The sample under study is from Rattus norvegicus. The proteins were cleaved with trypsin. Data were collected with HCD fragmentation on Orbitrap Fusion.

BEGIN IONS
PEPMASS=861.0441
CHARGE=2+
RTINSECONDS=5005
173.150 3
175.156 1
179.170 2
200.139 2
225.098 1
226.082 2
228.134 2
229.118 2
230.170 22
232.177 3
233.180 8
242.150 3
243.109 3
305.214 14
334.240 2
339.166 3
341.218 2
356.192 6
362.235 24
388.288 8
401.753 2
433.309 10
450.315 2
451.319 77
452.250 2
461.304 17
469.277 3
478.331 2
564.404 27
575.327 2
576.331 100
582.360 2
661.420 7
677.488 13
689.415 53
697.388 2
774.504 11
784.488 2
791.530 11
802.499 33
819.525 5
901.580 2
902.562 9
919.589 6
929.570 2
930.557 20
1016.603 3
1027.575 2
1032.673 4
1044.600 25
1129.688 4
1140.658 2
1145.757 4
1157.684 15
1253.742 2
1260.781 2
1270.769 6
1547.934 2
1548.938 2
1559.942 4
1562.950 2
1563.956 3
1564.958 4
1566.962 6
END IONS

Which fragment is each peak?
200.14 → NL-CO internal
228.13 → NL internal
229.12 → DL internal
242.15 → LQ internal
243.11 → QN internal
305.21 → tag ion
334.24 → a1
341.22 → NLI internal
356.19 → LQN internal
362.24 → b1
433.31 → a2
451.32 → y1
461.30 → b2
469.28 → LLQN internal
564.40 → y2
576.33 → b3
661.42 → a4
677.49 → y3
689.42 → b4
774.50 → y4-NH3
784.49 → b5-H2O
791.53 → y4
802.50 → b5
902.56 → y5-NH3
919.59 → y5
930.56 → b6
1016.60 → a7
1027.58 → b7-NH3
1032.67 → y6
1044.60 → b7
1129.69 → a8
1140.66 → b8-NH3
1145.76 → y7
1157.68 → b8
1253.74 → b9-NH3
1260.78 → y8
1270.77 → b9

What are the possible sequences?
(tmtpro)-GVDLLQNLIK(tmtpro)
ID confidence: 0.99

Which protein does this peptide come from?
Arf-GAP with SH3 domain, ANK repeat and PH domain-containing protein 1 (Asap1, Q1AAU6), residues 233 to 242; it is shared, with other genes numbering 1.

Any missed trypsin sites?
The peptide contains none.

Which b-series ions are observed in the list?
b1, b2, b3, b4, b5, b6, b7, b8 and b9.

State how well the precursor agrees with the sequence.
Theoretical m/z 861.0445; mass error -0.4 ppm.